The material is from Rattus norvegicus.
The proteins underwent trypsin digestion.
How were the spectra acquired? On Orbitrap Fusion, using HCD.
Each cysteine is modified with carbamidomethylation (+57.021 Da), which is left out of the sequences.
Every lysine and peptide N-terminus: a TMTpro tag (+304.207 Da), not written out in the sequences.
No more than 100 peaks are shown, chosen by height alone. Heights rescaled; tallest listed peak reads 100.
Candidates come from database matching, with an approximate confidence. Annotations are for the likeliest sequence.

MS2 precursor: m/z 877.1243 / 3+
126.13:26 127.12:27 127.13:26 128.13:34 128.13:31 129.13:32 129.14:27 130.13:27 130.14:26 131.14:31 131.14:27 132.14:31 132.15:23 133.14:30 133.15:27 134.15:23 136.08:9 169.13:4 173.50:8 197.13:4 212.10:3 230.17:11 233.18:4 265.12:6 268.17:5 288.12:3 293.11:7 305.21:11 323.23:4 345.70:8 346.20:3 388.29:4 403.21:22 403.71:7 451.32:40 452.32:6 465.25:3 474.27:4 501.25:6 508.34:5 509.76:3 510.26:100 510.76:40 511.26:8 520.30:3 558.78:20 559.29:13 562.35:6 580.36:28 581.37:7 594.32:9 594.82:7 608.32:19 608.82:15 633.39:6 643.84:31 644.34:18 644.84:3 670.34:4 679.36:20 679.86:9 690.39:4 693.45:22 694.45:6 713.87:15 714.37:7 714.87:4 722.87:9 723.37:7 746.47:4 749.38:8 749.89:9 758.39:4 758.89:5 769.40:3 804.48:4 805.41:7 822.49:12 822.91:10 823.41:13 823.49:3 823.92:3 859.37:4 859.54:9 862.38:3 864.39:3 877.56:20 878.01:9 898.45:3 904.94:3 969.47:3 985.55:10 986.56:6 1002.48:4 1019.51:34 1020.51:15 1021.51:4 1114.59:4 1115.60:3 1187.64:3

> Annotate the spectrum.
451.32,y1 +K
580.36,y2 +E
693.45,y3 +L
822.49,y4 +E
985.55,y5 +Y
1114.59,y6 +E
690.39,b3 +RND
345.70,b3++
805.41,b4 +D
403.21,b4++
1019.51,b6 +VD
510.26,b6++
558.78,b7++ +P
608.32,b8++ +V
643.84,b9++ +A
679.36,b10++ +A
722.87,b11++ +S
758.39,b12++ +A
822.91,b13++ +E
562.35,y2-H2O
804.48,y4-H2O
1002.48,b6-NH3
501.25,b6-H2O++
713.87,b11-H2O++
749.38,b12-H2O++
169.13,int. PV-CO
197.13,int. PV
265.12,int. EY-CO
268.17,int. PVA
288.12,int. SAE
293.11,int. EY
136.08,imm. Y
305.21,intact tag
126.13,reporter
127.12,reporter
127.13,reporter
128.13,reporter
128.13,reporter
129.13,reporter
129.14,reporter
130.13,reporter
130.14,reporter
131.14,reporter
131.14,reporter
132.14,reporter
132.15,reporter
133.14,reporter
133.15,reporter
134.15,reporter
346.20,b3++ isotope
403.71,b4++ isotope
452.32,y1 isotope
510.76,b6++ isotope
511.26,b6++ 2nd isotope
559.29,b7++ isotope
581.37,y2 isotope
608.82,b8++ isotope
644.34,b9++ isotope
644.84,b9++ 2nd isotope
679.86,b10++ isotope
694.45,y3 isotope
714.37,b11-H2O++ isotope
714.87,b11-H2O++ 2nd isotope
723.37,b11++ isotope
749.89,b12-H2O++ isotope
758.89,b12++ isotope
823.41,b13++ isotope
823.49,y4 isotope
823.92,b13++ 2nd isotope
986.56,y5 isotope
1020.51,b6 isotope
1021.51,b6 2nd isotope
1115.60,y6 isotope

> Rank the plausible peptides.
1. RNDDVDPVAASAEYELEK	99%

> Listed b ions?
b3, b4, b6, b7, b8, b9, b10, b11, b12 and b13.